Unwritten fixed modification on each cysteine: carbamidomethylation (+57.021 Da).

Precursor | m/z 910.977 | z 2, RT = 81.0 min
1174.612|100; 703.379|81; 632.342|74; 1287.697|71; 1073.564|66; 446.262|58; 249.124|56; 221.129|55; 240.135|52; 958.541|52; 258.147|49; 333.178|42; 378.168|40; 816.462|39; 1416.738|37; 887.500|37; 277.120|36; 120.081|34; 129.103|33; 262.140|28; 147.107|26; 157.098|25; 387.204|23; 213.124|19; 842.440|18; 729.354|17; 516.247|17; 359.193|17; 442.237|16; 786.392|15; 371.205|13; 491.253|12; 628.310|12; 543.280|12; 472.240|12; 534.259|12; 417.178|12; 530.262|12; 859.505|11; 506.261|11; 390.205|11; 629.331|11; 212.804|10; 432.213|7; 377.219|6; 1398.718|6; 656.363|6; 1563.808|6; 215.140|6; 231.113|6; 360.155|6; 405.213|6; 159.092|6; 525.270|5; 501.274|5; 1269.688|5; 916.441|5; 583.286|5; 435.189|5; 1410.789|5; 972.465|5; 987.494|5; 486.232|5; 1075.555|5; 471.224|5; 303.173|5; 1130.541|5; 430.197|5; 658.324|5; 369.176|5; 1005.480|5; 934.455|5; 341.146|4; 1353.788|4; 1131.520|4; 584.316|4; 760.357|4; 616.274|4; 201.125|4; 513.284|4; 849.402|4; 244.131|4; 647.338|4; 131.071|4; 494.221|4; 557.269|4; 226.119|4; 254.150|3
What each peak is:
| m/z | ion |
|---|---|
| 262.140 | y2 +DK |
| 333.178 | y3 +A |
| 446.262 | y4 +L |
| 632.342 | y5 +W |
| 703.379 | y6 +A |
| 816.462 | y7 +I |
| 887.500 | y8 +A |
| 958.541 | y9 +A |
| 1073.564 | y10 +D |
| 1174.612 | y11 +T |
| 1287.697 | y12 +L |
| 1416.738 | y13 +E |
| 1563.808 | y14 +F |
| 157.098 | b2 +GV |
| 258.147 | b3 +T |
| 405.213 | b4 +F |
| 534.259 | b5 +E |
| 647.338 | b6 +L |
| 934.455 | b9 +TDA |
| 244.131 | y2-H2O |
| 1269.688 | y12-H2O |
| 1398.718 | y13-H2O |
| 240.135 | b3-H2O |
| 387.204 | b4-H2O |
| 516.247 | b5-H2O |
| 629.331 | b6-H2O |
| 916.441 | b9-H2O |
| 129.103 | a2 |
| 377.219 | a4 |
| 506.261 | a5 |
| 201.125 | int(VT) |
| 215.140 | int(LT) |
| 221.129 | int(TF-CO) |
| 231.113 | int(TF-H2O) |
| 249.124 | int(TF) |
| 277.120 | int(FE) |
| 360.155 | int(TFE-H2O) |
| 371.205 | int(IAW) |
| 378.168 | int(TFE) |
| 390.205 | int(FEL) |
| 486.232 | int(WLAD) |
| 491.253 | int(TFEL) |
| 120.081 | imm(F) |
| 159.092 | imm(W) |
Interpretation: GVTFELTDAAIAWLADK (high)
Elemental formula: C84H129N19O26
Theoretical neutral mass: 1819.9356 Da
Share of listed intensity explained: 78%
Backbone bonds with an ion: 14 of 16
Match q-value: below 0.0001
From protein: ClpA, ATP-dependent Clp protease, ATP-binding subunit ClpA (clpA, Q57CX0)
Taxon: Brucella abortus

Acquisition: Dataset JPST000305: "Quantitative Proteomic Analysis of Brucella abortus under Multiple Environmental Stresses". Source organism: Brucella abortus. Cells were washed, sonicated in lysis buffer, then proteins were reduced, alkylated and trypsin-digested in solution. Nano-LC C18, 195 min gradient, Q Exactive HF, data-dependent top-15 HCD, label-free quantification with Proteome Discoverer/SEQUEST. Experimental condition: strain: 104-M; material: cells. Cleaved with trypsin.